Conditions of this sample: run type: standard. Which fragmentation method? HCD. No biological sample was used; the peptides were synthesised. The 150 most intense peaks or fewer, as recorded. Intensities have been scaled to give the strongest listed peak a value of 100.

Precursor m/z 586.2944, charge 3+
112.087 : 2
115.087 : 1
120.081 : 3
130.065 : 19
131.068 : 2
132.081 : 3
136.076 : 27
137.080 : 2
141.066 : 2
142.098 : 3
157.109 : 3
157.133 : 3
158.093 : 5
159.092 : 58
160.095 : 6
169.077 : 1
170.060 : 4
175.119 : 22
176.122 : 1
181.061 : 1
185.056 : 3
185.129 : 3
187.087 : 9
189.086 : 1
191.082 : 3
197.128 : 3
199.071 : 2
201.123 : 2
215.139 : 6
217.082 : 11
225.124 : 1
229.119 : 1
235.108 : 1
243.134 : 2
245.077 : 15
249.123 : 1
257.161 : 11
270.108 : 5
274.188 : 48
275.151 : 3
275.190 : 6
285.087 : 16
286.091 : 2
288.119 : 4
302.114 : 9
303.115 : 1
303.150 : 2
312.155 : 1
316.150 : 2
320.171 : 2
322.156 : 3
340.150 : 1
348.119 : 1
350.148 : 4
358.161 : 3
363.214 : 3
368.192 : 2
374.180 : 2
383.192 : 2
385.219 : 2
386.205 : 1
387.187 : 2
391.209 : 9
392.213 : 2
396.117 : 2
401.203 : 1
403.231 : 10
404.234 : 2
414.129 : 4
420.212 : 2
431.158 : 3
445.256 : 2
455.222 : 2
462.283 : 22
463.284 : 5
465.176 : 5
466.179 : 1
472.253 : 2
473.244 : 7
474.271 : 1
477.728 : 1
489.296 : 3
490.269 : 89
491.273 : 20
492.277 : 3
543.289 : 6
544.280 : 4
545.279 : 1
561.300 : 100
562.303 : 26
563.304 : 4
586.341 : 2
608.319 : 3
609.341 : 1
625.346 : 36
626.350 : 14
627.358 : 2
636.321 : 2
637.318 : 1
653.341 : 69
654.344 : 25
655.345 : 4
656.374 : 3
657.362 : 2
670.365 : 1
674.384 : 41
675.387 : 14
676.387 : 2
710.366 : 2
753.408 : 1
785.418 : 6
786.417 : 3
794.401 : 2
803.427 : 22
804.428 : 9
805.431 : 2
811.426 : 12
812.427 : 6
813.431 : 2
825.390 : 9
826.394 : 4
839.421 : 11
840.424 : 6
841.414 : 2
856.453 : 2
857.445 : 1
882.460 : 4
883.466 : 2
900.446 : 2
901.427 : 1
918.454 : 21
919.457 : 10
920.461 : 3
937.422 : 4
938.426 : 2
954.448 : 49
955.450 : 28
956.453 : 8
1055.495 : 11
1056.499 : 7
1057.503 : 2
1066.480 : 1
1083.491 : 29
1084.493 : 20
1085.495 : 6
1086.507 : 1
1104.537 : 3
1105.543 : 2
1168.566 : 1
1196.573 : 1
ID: RYAVYWDELASEVR
Match confidence: very high
Monoisotopic mass: 1755.8580 Da
Precursor error: +1.9 ppm
Bonds covered: 10 of 13
Measured neutral mass: 1755.861 Da
Annotated peaks: imm R-NH3 (112.09), imm Y (136.08), imm Y isotope (137.08), y1-H2O (157.11), LA-CO internal (157.13), y1-NH3 (158.09), imm W (159.09), imm W isotope (160.10), y1 (175.12), y1 isotope (176.12), LA internal (185.13), SE-CO internal (189.09), SE-H2O internal (199.07), EV-CO internal (201.12), EL-CO internal (215.14), SE internal (217.08), EL-H2O internal (225.12), EV internal (229.12), YA internal (235.11), EL internal (243.13), DE internal (245.08), y2-NH3 (257.16), ASE-H2O internal (270.11), y2 (274.19), y2 isotope (275.19), ASE internal (288.12), WD internal (302.11), WD internal isotope (303.12), SEV internal (316.15), b2 (320.17), YW-CO internal (322.16), DEL-H2O internal (340.15), YW internal (350.15), DEL internal (358.16), a3 (363.21), b3-NH3 (374.18), y3-H2O (385.22), y3-NH3 (386.21), ASEV internal (387.19), b3 (391.21), b3 isotope (392.21), ELAS internal (401.20), y3 (403.23), y3 isotope (404.23), b6++ (420.21), WDE internal (431.16), YWD internal (465.18), YWD internal isotope (466.18), y4-H2O (472.25), b7++ (477.73), y5-H2O (543.29), y5 (561.30), y5 isotope (562.30), y5 2nd isotope (563.30), a5 (625.35), a5 isotope (626.35), a5 2nd isotope (627.36), b5-NH3 (636.32), b5-NH3 isotope (637.32), b5 (653.34), b5 isotope (654.34), b5 2nd isotope (655.35), y6-H2O (656.37), y6-NH3 (657.36), y6 (674.38), y6 isotope (675.39), y6 2nd isotope (676.39), y7-H2O (785.42), y7-H2O isotope (786.42), y7 (803.43), y7 isotope (804.43), y7 2nd isotope (805.43), a6 (811.43), a6 isotope (812.43), a6 2nd isotope (813.43), b6 (839.42), b6 isotope (840.42), y8-H2O (900.45), y8-NH3 (901.43), y8 (918.45), y8 isotope (919.46), y8 2nd isotope (920.46), b7-NH3 (937.42), b7-NH3 isotope (938.43), b7 (954.45), b7 isotope (955.45), b7 2nd isotope (956.45), a8 (1055.50), a8 isotope (1056.50), a8 2nd isotope (1057.50), b8 (1083.49), b8 isotope (1084.49), b8 2nd isotope (1085.50), b8 3rd isotope (1086.51), y9 (1104.54), y9 isotope (1105.54), b9 (1196.57)